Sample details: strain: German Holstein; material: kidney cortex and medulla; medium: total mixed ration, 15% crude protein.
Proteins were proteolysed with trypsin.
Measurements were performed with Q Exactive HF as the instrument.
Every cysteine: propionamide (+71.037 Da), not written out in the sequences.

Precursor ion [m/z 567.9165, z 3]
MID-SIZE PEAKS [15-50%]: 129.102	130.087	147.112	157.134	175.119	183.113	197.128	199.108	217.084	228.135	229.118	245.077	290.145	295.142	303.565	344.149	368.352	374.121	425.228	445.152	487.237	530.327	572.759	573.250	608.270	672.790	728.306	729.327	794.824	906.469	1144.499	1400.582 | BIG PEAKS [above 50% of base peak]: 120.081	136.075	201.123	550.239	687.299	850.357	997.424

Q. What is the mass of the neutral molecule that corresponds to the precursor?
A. Computed: 1700.728 Da. Method: (m/z − 1.00728) × 3.

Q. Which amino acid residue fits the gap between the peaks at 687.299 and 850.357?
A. The spacing comes out at 163.058. That corresponds to tyrosine (Y), residue mass 163.063.

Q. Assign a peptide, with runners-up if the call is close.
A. LDEEAFFYHSNCR (confidence 0.99)

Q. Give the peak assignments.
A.
120.081 imm. F
136.075 imm. Y
175.119 y1+
201.123 a2+
229.118 b2+
245.077 DE internal
295.142 FF internal
344.149 y5++
374.121 DEE internal
445.152 DEEA internal
550.239 y4+
572.759 y8++
608.270 y9++
672.790 y10++
687.299 y5+
728.306 y11-H2O++
794.824 y12++
850.357 y6+
997.424 y7+
1144.499 y8+

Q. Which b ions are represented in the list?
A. b2.